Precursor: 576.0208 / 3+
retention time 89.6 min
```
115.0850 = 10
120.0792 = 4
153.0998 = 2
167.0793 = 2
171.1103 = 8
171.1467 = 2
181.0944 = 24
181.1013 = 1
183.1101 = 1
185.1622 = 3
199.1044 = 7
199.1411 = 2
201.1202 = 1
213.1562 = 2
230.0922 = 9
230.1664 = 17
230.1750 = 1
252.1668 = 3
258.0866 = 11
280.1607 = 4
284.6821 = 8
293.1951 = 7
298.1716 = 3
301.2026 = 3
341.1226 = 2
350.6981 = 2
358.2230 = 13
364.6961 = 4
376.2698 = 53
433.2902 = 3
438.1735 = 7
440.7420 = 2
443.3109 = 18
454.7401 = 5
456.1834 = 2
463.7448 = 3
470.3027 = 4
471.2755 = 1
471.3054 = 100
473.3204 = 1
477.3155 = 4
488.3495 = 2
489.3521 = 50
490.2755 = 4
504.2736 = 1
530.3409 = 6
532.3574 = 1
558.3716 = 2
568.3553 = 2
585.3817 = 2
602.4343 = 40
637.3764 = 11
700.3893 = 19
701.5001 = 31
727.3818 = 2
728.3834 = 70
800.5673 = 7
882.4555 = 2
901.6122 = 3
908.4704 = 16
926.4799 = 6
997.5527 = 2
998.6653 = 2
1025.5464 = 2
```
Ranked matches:
* [+229.1629]-AGIPC[+57.0215]PTVVLLK[+229.1629] (confident, 99%)
Precursor mass error: -12.9 ppm
Intensity explained: 83%
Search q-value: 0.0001
From protein: Serine/threonine-protein kinase RIO3 (Riok3, Q9DBU3)
Measured neutral mass: 1725.041 Da
Order not fixed by the main ion series: none
Ions assigned:
```
115.0850 = 10 (?)
120.0792 = 4 (?)
153.0998 = 2 (?)
167.0793 = 2 (?)
171.1103 = 8 (internal GI)
171.1467 = 2 (internal VV-CO)
181.0944 = 24 (internal PT-H2O)
181.1013 = 1 (?)
183.1101 = 1 (internal TV-H2O)
185.1622 = 3 (internal VL-CO)
199.1044 = 7 (internal PT)
199.1411 = 2 (internal VV)
201.1202 = 1 (internal TV)
213.1562 = 2 (internal VL)
230.0922 = 9 (internal PC[+57.0215]-CO)
230.1664 = 17 (tag ion)
230.1750 = 1 (?)
252.1668 = 3 (?)
258.0866 = 11 (internal PC[+57.0215])
280.1607 = 4 (internal PTV-H2O)
284.6821 = 8 (?)
293.1951 = 7 (?)
298.1716 = 3 (internal PTV)
301.2026 = 3 (b_1)
341.1226 = 2 (?)
350.6981 = 2 (?)
358.2230 = 13 (b_2)
364.6961 = 4 (?)
376.2698 = 53 (y_1)
433.2902 = 3 (?)
438.1735 = 7 (?)
440.7420 = 2 (?)
443.3109 = 18 (a_3)
454.7401 = 5 (?)
456.1834 = 2 (internal PC[+57.0215]PT)
463.7448 = 3 (?)
470.3027 = 4 (?)
471.2755 = 1 (?)
471.3054 = 100 (b_3)
473.3204 = 1 (?)
477.3155 = 4 (?)
488.3495 = 2 (?)
489.3521 = 50 (y_2)
490.2755 = 4 (?)
504.2736 = 1 (?)
530.3409 = 6 (?)
532.3574 = 1 (?)
558.3716 = 2 (?)
568.3553 = 2 (b_4)
585.3817 = 2 (?)
602.4343 = 40 (y_3)
637.3764 = 11 (?)
700.3893 = 19 (a_5)
701.5001 = 31 (y_4)
727.3818 = 2 (?)
728.3834 = 70 (b_5)
800.5673 = 7 (y_5)
882.4555 = 2 (?)
901.6122 = 3 (y_6)
908.4704 = 16 (b_7-H2O)
926.4799 = 6 (b_7)
997.5527 = 2 (a_8)
998.6653 = 2 (y_7)
1025.5464 = 2 (b_8)
```

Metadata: The material is from Mus musculus. Conditions of this sample: run type: fraction series; material: striatum; mixed conditions: vehicle + L-dopa and sitagliptin + L-dopa; fraction: fraction 01. Enzyme: trypsin. Peptides were fragmented with HCD and the spectra were recorded on Orbitrap Exploris 240.